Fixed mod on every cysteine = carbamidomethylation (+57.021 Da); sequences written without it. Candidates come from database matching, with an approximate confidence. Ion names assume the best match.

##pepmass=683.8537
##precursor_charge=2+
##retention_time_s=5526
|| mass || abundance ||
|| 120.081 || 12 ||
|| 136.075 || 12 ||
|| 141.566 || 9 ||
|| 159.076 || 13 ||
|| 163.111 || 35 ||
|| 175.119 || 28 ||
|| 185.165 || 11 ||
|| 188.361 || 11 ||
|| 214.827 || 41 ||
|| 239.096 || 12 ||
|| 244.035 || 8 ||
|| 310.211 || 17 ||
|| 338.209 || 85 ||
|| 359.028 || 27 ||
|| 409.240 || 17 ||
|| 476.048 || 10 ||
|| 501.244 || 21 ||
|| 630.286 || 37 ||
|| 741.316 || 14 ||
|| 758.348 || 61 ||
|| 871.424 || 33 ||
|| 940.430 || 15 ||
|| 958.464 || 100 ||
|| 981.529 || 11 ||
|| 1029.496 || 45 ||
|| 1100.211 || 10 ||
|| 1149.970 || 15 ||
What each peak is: {"175.119": "y1", "501.244": "y3", "630.286": "y4", "758.348": "y5", "871.424": "y6", "958.464": "y7", "1029.496": "y8", "338.209": "b3", "409.240": "b4", "741.316": "y5-NH3", "310.211": "a3", "159.076": "int(AS)", "136.075": "imm. Y"}
First choice: [Gln->pyro-Glu]-QILASLQEYYR - very strong, 99%
Molecular formula: C63H95N15O19; Calculated mass: 1365.6929 Da; Explained intensity: 68%; Bonds covered: 7 of 10; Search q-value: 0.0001; Protein match: Interphotoreceptor matrix proteoglycan 1 (Impg1, Q8R1W8); Location: 87-97; Taxon: Mus musculus; Stretches of unproven order: Q1-L3

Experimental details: Organisms in this study: Bos taurus and Mus musculus. The protease here was trypsin. Acquired on Q Exactive HF with HCD.